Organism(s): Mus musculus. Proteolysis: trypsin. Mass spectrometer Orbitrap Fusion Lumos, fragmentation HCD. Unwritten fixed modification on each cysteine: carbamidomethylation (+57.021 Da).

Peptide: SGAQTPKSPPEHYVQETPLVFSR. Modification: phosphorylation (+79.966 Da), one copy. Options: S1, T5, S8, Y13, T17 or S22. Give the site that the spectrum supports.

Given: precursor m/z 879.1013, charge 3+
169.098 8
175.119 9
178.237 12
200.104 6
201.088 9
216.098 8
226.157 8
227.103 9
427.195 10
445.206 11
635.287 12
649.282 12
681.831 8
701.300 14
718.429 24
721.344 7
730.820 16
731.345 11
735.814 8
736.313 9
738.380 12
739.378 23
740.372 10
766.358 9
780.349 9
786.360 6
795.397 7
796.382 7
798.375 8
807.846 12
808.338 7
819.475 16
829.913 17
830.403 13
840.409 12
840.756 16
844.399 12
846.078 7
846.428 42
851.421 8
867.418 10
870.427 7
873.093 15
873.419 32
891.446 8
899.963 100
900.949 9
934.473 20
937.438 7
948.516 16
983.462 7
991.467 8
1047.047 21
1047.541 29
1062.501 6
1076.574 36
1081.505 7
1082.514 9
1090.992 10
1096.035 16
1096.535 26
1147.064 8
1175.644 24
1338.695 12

The modification resides on S8; written in full, SGAQTPKS[+79.9663]PPEHYVQETPLVFSR. The fragment evidence, b5 at 445.206, y16^2 at 983.462 and y18^2 at 1096.035, agrees with S8 but not with T5. S8, not Y13, is consistent with b12^2 at 649.282, y15^2 at 899.963 and y11 at 1338.695. Looking at b3 at 216.098, b5 at 445.206 and y18^2 at 1096.035, the match is with S8, not with S1.

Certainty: highly likely
Peak identities: y1 175.119 | y6 718.429 | y7 819.475 | y8 948.516 | y9 1076.574 | y10 1175.644 | y11 1338.695 | y12^2 738.380 | y15^2 899.963 | y16^2 983.462 | y18^2 1096.035 | b3 216.098 | b5 445.206 | b12^2 649.282 | b13^2 730.820 | b14^2 780.349 | y15-NH3^2 891.446 | y16-H3PO4^2 934.473 | y18-H3PO4^2 1047.047 | b5-H2O 427.195 | b8-H3PO4 739.378 | b13-H3PO4^2 681.831 | b15-H3PO4^2 795.397 | p-H3PO4^3 846.428 | p-H2O^3 873.093 | p-NH3^3 873.419 | int(AQ) 200.104 | int(PK) 226.157 | int(PE) 227.103 | y18-H3PO4^2 13C 1047.541 | y18^2 13C 1096.535